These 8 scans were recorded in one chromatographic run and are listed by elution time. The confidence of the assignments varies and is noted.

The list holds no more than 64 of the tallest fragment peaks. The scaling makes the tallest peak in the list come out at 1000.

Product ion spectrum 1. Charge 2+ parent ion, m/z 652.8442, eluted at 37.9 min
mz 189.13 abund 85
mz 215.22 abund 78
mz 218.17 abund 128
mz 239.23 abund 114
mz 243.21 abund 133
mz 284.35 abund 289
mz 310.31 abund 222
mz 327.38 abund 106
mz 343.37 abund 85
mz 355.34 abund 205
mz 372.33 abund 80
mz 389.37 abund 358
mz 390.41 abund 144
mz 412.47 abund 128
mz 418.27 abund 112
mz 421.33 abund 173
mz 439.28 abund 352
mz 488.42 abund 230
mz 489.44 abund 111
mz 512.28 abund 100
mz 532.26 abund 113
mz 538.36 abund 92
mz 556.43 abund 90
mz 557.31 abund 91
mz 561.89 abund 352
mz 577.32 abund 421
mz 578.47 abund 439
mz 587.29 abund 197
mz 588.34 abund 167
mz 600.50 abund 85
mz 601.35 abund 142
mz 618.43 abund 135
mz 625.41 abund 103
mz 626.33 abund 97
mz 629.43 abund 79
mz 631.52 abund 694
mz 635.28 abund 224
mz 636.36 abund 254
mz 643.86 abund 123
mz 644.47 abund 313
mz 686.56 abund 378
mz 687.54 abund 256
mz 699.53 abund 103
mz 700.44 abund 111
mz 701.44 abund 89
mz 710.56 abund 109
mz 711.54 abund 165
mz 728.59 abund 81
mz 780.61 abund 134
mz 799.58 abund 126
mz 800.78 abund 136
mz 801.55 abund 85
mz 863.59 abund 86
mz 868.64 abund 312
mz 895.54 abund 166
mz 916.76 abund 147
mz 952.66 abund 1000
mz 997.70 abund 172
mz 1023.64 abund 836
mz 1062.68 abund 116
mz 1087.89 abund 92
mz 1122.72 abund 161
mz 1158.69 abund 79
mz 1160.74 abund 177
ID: TSDN[Deamidated]SIVVVAGNK 30%; else TSDNSIVVVAGNK picked at isotope +1 25%; else TSDNSIVVVAGN[Deamidated]K 15%
Interpreted peaks under the best match: b(2) (189.13) | y(2)-H2O (243.21) | y(4)-NH3 (372.33) | y(4) (389.37) | y(5) (488.42) | y(6) (587.29) | b(6)-H2O (601.35) | precursor-H2O 2+ (643.86) | y(7) (686.56) | b(7)-H2O (700.44) | y(8) (799.58) | b(9) (916.76) | b(12) (1158.69)

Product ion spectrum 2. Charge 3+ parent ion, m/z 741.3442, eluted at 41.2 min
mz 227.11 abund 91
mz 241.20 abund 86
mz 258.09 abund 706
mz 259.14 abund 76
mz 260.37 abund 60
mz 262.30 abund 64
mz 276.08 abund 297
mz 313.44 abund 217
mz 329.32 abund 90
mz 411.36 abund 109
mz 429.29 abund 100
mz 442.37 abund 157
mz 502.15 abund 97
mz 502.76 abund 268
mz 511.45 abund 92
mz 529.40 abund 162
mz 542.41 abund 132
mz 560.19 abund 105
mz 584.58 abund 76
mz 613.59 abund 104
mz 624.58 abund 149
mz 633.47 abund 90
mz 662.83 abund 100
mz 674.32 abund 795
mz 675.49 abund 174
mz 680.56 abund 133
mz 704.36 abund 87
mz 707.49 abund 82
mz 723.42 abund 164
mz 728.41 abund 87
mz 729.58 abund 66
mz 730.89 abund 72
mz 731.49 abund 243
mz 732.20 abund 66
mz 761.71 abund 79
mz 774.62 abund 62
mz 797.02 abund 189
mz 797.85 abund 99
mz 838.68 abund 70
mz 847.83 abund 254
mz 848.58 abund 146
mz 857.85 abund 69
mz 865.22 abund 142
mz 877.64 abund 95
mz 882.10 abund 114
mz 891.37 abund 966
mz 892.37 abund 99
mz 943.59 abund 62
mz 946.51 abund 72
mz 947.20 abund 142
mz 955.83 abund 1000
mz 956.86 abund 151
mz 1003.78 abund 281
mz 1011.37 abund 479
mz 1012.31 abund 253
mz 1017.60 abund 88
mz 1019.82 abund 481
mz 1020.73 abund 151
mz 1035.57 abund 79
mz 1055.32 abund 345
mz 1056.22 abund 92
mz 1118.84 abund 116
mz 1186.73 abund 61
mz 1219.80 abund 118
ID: LAQESTMDVEN[Deamidated]DKQQLDEK 50%; else LAQESTMDVENDKQQ[Deamidated]LDEK 30%; else LAQESTMDVENDKQ[Deamidated]QLDEK 15%
Interpreted peaks under the best match: y(2) (276.08) | b(3) (313.44) | b(4) (442.37) | b(5)-H2O (511.45) | b(5) (529.40) | y(9) 2+ (560.19) | y(10) 2+ (624.58) | y(11) 2+ (674.32) | y(12) 2+ (731.49) | b(7) (761.71) | y(13) 2+ (797.02) | y(14)-H2O 2+ (838.68) | y(14) 2+ (847.83) | y(15) 2+ (891.37) | y(16)-H2O 2+ (946.51) | y(16) 2+ (955.83) | y(8) (1003.78) | y(17) 2+ (1019.82) | y(18) 2+ (1055.32) | y(9) (1118.84) | b(11) (1219.80)

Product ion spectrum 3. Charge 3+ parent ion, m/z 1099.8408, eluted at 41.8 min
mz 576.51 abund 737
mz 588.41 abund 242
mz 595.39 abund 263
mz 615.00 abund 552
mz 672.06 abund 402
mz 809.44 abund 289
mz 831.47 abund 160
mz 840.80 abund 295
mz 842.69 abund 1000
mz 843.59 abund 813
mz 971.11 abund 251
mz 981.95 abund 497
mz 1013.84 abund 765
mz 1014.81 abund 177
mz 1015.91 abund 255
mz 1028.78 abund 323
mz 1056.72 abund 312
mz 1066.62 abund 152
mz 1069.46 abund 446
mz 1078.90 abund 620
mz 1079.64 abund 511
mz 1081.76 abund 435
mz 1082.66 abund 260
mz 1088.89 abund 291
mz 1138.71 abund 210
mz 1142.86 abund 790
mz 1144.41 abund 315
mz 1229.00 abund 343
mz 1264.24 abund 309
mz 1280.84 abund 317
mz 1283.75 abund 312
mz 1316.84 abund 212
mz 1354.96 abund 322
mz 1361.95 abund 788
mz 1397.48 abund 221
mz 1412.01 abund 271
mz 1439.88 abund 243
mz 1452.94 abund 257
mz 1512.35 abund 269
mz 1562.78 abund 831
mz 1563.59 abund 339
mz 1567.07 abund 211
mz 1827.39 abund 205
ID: DLTLSTRPEEGC[Carbamidomethyl]SLHEEDTQRHETYHR picked at isotope +1 40%; else DLTLSTRPEEGC[Carbamidomethyl]SLHEEDTQ[Deamidated]RHETYHR 5%
Interpreted peaks under the best match: y(4) (576.51) | y(10) 2+ (672.06) | y(6) (842.69) | b(9) (1013.84) | b(9) isotope (1014.81) | b(10) or y(18) 2+ (1142.86) | b(24) 2+ (1412.01)

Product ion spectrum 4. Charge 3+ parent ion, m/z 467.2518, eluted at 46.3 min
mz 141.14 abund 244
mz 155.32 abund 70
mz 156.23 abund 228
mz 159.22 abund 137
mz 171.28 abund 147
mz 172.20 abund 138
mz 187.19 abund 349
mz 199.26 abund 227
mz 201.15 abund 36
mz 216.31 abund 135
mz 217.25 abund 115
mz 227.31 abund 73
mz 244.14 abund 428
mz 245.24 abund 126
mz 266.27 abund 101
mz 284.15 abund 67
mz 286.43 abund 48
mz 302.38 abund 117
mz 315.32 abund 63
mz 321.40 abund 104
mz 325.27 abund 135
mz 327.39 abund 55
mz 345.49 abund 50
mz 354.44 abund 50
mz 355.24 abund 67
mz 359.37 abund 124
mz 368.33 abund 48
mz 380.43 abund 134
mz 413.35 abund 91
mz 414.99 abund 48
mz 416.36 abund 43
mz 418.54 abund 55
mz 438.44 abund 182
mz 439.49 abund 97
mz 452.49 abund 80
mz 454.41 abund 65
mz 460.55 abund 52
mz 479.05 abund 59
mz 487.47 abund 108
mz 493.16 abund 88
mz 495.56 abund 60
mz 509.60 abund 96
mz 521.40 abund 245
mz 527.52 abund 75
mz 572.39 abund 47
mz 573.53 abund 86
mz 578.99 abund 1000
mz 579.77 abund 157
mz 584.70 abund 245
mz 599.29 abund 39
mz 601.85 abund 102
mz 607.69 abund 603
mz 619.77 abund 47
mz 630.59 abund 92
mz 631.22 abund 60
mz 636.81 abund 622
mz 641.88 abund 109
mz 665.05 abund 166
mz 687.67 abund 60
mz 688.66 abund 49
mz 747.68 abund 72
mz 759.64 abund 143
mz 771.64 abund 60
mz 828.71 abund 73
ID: no peptide assigned

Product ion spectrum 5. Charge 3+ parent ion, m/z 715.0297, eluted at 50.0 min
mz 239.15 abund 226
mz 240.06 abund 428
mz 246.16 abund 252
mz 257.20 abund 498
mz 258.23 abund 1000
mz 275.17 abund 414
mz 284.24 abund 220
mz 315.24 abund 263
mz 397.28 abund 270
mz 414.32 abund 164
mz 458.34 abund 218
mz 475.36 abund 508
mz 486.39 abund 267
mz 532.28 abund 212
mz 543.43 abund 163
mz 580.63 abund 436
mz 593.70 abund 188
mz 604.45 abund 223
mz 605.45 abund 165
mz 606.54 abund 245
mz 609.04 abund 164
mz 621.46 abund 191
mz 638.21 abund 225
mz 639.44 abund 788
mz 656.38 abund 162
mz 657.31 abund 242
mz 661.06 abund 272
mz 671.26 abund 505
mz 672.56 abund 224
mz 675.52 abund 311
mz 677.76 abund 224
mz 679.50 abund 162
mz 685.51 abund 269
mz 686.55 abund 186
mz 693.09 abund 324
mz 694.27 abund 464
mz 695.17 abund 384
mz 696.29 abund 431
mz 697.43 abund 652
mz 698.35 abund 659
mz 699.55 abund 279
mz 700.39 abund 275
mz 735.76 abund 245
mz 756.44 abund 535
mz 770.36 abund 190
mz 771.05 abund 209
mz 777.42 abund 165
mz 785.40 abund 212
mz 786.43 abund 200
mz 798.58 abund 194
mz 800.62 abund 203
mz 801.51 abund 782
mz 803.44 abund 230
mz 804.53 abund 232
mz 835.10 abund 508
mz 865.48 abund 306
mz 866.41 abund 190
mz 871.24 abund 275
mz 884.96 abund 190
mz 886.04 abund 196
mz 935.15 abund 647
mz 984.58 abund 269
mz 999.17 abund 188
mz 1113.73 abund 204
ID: [Carbamidomethyl]-LDKENVLDRAEQAEAEQK 65%; else LDK[Carbamidomethyl]ENVLDRAEQAEAEQK 5%
Interpreted peaks under the best match: y(2)-H2O (257.20) | a(2) (258.23) | y(2) (275.17) | b(3)-NH3 (397.28) | b(3) (414.32) | y(4)-NH3 (458.34) | y(4) (475.36) | b(4) (543.43) | y(10) 2+ (580.63) | y(5) (604.45) | b(10) 2+ (606.54) | y(11) 2+ (638.21) | b(5)-H2O (639.44) | b(5) (657.31) | b(11) 2+ (671.26) | y(6) (675.52) | y(12) 2+ (694.27) | b(6) (756.44) | b(13) 2+ (770.36) | y(7)-H2O (785.40) | y(7) (803.44) | b(14) 2+ (835.10) | y(15) 2+ (865.48) | b(16) 2+ (935.15) | b(8) (984.58) | b(17) 2+ (999.17)

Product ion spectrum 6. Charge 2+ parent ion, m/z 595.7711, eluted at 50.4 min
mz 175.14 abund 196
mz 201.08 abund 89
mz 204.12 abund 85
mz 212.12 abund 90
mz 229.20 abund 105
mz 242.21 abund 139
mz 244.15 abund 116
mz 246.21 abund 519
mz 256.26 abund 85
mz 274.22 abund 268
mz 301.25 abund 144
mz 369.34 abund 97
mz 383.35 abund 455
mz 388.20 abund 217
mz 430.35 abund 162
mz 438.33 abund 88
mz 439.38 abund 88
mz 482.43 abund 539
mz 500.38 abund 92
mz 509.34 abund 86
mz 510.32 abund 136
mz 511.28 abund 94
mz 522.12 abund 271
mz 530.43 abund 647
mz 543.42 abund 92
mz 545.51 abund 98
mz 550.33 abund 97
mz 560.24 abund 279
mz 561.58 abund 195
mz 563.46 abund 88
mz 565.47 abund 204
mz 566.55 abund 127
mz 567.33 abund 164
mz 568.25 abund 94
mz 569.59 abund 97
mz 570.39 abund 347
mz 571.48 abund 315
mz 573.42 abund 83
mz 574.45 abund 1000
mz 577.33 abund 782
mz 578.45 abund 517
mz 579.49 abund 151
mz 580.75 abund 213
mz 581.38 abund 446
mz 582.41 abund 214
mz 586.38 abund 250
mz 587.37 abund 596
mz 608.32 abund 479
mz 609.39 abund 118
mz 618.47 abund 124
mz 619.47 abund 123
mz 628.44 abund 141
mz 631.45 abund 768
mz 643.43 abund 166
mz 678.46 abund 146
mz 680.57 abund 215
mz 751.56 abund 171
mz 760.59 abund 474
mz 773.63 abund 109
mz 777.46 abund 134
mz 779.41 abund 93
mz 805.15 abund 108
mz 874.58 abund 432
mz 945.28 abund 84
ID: [Carbamyl]-SWNETFHAR 80%
Interpreted peaks: y(1) (175.14) | y(2)-NH3 (229.20) | y(2) (246.21) | y(3) (383.35) | y(4) (530.43) | b(4) (560.24) | y(5) (631.45) | b(5)-H2O (643.43) | y(6) (760.59) | y(7) (874.58)

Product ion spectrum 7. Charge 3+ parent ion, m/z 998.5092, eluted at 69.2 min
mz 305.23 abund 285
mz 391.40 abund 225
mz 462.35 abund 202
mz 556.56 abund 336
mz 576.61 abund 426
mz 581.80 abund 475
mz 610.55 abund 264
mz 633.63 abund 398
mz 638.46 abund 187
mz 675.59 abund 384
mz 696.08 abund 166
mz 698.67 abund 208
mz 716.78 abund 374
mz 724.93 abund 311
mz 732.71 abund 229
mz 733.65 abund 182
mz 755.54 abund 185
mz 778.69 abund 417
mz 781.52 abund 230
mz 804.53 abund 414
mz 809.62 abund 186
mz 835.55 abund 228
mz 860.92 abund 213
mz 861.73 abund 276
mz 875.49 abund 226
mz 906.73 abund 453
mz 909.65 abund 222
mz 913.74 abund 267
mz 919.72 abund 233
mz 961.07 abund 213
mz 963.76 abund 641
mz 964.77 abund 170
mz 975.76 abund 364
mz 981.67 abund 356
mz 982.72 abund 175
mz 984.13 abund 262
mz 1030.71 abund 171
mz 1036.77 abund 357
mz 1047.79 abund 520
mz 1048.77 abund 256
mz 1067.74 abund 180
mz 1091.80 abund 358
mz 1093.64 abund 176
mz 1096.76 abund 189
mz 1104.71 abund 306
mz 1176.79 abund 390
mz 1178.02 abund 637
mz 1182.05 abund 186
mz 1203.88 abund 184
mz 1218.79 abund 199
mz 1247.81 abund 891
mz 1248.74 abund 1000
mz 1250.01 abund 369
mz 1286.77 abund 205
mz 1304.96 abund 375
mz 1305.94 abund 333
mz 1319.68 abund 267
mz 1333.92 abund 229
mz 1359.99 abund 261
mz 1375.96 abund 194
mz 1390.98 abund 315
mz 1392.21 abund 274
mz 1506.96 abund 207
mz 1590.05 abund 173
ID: none found

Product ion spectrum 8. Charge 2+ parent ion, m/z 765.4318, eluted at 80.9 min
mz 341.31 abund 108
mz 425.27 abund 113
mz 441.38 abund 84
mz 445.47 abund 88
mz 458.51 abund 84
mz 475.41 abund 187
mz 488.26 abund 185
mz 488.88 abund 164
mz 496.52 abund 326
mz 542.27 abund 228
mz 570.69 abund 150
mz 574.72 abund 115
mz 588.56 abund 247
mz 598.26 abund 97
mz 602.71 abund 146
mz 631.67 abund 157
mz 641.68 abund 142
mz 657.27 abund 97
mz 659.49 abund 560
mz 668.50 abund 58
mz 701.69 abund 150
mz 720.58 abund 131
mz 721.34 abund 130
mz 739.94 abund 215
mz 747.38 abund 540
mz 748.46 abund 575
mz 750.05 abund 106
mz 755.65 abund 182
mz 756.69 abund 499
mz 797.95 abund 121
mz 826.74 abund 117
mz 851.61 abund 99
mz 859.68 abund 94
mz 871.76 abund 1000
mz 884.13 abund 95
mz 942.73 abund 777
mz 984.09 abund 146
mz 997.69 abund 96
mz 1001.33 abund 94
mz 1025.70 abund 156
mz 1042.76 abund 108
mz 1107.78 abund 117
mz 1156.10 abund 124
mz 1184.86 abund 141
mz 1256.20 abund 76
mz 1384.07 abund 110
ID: FVVELADPK[Carbamyl]LEVK 90%
Chemical formula: C71H116N16O21
Interpreted peaks: b(4) (475.41) | y(4) (488.26) | b(5)-H2O (570.69) | b(5) (588.56) | y(5)-H2O or b(6)-H2O (641.68) | y(5) or b(6) (659.49) | y(7) (871.76) | y(8) (942.73) | b(9)-NH3 (1025.70) | b(9) (1042.76) | y(10) (1184.86) | b(12) (1384.07)

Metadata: The sample was obtained from Mus musculus. The protein sample was treated with trypsin for digestion. Which instrument and fragmentation? LTQ Orbitrap Elite and CID. Fragment tolerance: 0.5 m/z.